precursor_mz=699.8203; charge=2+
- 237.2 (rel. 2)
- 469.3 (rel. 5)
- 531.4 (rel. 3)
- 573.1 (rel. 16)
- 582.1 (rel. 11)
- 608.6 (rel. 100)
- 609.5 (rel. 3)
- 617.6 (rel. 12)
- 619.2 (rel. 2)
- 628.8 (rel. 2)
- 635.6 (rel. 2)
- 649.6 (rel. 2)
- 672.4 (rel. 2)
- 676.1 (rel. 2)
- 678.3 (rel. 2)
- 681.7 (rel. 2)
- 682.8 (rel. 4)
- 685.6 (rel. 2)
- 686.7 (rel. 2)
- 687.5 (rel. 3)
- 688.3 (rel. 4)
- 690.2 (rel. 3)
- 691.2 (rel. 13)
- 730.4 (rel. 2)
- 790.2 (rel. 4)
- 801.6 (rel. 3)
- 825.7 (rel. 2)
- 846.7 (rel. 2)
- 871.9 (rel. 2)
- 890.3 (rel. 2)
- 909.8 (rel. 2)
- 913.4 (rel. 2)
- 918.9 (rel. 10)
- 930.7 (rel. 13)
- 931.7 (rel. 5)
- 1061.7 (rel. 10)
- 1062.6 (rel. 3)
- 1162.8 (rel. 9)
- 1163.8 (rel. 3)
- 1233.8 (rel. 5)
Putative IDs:
1. NPGASFEGGIMTAF (confidence 90%)
Matched intensity: 24%; Bonds covered: 4 of 13; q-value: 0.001; Measured neutral mass: 1397.626 Da; Order not shown by the fragments: N1-I10
Fragment ions:
- 237.2 (rel. 2) unknown
- 469.3 (rel. 5) y4
- 531.4 (rel. 3) unknown
- 573.1 (rel. 16) unknown
- 582.1 (rel. 11) unknown
- 608.6 (rel. 100) unknown
- 609.5 (rel. 3) unknown
- 617.6 (rel. 12) unknown
- 619.2 (rel. 2) unknown
- 628.8 (rel. 2) unknown
- 635.6 (rel. 2) unknown
- 649.6 (rel. 2) unknown
- 672.4 (rel. 2) unknown
- 676.1 (rel. 2) unknown
- 678.3 (rel. 2) unknown
- 681.7 (rel. 2) unknown
- 682.8 (rel. 4) unknown
- 685.6 (rel. 2) unknown
- 686.7 (rel. 2) unknown
- 687.5 (rel. 3) unknown
- 688.3 (rel. 4) unknown
- 690.2 (rel. 3) unknown
- 691.2 (rel. 13) parent-H2O^2+
- 730.4 (rel. 2) unknown
- 790.2 (rel. 4) unknown
- 801.6 (rel. 3) unknown
- 825.7 (rel. 2) unknown
- 846.7 (rel. 2) unknown
- 871.9 (rel. 2) unknown
- 890.3 (rel. 2) unknown
- 909.8 (rel. 2) unknown
- 913.4 (rel. 2) unknown
- 918.9 (rel. 10) unknown
- 930.7 (rel. 13) b10
- 931.7 (rel. 5) b10 isotope
- 1061.7 (rel. 10) b11
- 1062.6 (rel. 3) b11 isotope
- 1162.8 (rel. 9) b12
- 1163.8 (rel. 3) b12 isotope
- 1233.8 (rel. 5) b13

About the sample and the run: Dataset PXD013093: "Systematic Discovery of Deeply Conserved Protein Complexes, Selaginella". The biological source of the sample is Selaginella moellendorffii. Conditions of this sample: run type: fraction series; material: green tissue; extract: native protein extract, size exclusion chromatography; fraction: SEC fraction 23. The sample was digested using trypsin. What were the spectra measured on? Orbitrap Fusion Lumos. Fragment m/z values are accurate only to about 0.5.